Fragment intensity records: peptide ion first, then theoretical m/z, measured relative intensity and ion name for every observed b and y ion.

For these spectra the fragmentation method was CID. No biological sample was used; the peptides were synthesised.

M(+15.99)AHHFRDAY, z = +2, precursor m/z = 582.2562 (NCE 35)
[1016.4697:4] = y_8
[945.4326:9] = y_7
[911.3941:1] = b_7
[808.3737:42] = y_6
[671.3148:26] = y_5
[640.2661:6] = b_5
[524.2463:13] = y_4
[508.7385:4] = y_8 2+
[493.1976:6] = b_4
[491.7192:82] = b_8 2+
[473.2199:100] = y_7 2+
[456.2007:67] = b_7 2+
[404.6905:3] = y_6 2+
[398.6872:7] = b_6 2+
[356.1387:15] = b_3
[253.1183:5] = y_2
[247.1024:1] = b_4 2+
[219.0798:1] = b_2
[182.0812:2] = y_1

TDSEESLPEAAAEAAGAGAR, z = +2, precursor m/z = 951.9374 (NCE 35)
[1728.7559:1] = b_19
[1686.7930:1] = y_18
[1657.7188:1] = b_18
[1600.6973:2] = b_17
[1599.7609:1] = y_17
[1529.6602:1] = b_16
[1472.6387:3] = b_15
[1470.7183:1] = y_16
[1401.6016:2] = b_14
[1341.6757:6] = y_15
[1330.5645:2] = b_13
[1254.6437:6] = y_14
[1201.5219:3] = b_12
[1141.5596:100] = y_13
[1130.4847:4] = b_11
[1059.4476:3] = b_10
[1044.5068:1] = y_12
[988.4106:1] = b_9
[915.4643:4] = y_11
[901.4136:1] = y_19 2+
[859.3680:1] = b_8
[844.4272:8] = y_10
[800.3841:1] = y_17 2+
[773.3900:9] = y_9
[762.3152:17] = b_7
[735.8628:1] = y_16 2+
[702.3529:4] = y_8
[671.3415:1] = y_15 2+
[649.2311:1] = b_6
[573.3104:5] = y_7
[571.2834:1] = y_13 2+
[562.1991:2] = b_5
[502.2732:3] = y_6
[433.1565:1] = b_4
[431.2361:3] = y_5
[374.2146:1] = y_4
[304.1139:1] = b_3
[303.1775:1] = y_3

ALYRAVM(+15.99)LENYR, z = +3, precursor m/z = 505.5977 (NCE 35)
[1063.5604:1] = b_9
[1011.4928:1] = y_8
[940.4557:1] = y_7
[934.5179:1] = b_8
[841.3873:3] = y_6
[821.4338:3] = b_7
[722.3743:4] = y_11 2+
[694.3519:11] = y_5
[674.3984:5] = b_6
[670.8370:1] = b_11 2+
[665.8323:100] = y_10 2+
[589.3054:1] = b_10 2+
[584.3006:3] = y_9 2+
[581.2678:8] = y_4
[575.3300:2] = b_5
[532.2839:6] = b_9 2+
[470.7315:2] = y_7 2+
[467.7626:5] = b_8 2+
[452.2252:10] = y_3
[421.1973:7] = y_6 2+
[411.2206:14] = b_7 2+
[348.1918:3] = b_3
[347.6796:3] = y_5 2+
[338.1823:2] = y_2
[337.7029:2] = b_6 2+
[291.1375:1] = y_4 2+
[288.1686:1] = b_5 2+
[226.6162:1] = y_3 2+
[185.1284:5] = b_2
[175.1190:1] = y_1

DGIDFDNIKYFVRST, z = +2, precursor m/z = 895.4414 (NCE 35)
[1617.8271:1] = y_13
[1583.7853:1] = b_13
[1504.7430:4] = y_12
[1427.6842:3] = b_12
[1389.7162:4] = y_11
[1328.6157:3] = b_11
[1242.6477:11] = y_10
[1181.5474:11] = b_10
[1127.6207:21] = y_9
[1018.4840:2] = b_9
[1013.5778:9] = y_8
[900.4938:21] = y_7
[837.9279:100] = y_14 2+
[835.9123:6] = b_14 2+
[809.4172:5] = y_13 2+
[792.3963:11] = b_13 2+
[777.3050:3] = b_7
[772.3988:48] = y_6
[752.8752:22] = y_12 2+
[714.3457:1] = b_12 2+
[695.3617:55] = y_11 2+
[664.8115:1] = b_11 2+
[663.2620:4] = b_6
[621.8275:3] = y_10 2+
[609.3355:31] = y_5
[591.2773:1] = b_10 2+
[564.3140:3] = y_9 2+
[548.2351:3] = b_5
[507.2926:1] = y_8 2+
[462.2671:8] = y_4
[450.7505:1] = y_7 2+
[401.1667:3] = b_4
[363.1987:8] = y_3
[286.1397:1] = b_3

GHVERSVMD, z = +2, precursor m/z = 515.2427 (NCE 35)
[972.4567:1] = y_8
[896.4407:4] = b_8
[835.3978:56] = y_7
[765.4002:38] = b_7
[736.3294:30] = y_6
[666.3318:3] = b_6
[607.2868:6] = y_5
[579.2997:4] = b_5
[486.7320:38] = y_8 2+
[451.1857:3] = y_4
[448.7240:100] = b_8 2+
[423.1987:4] = b_4
[418.2025:2] = y_7 2+
[383.2037:35] = b_7 2+
[368.6683:1] = y_6 2+
[364.1537:1] = y_3
[333.6695:3] = b_6 2+
[304.1471:1] = y_5 2+
[294.1561:13] = b_3
[290.1535:1] = b_5 2+
[265.0853:13] = y_2
[212.1030:1] = b_4 2+
[195.0876:27] = b_2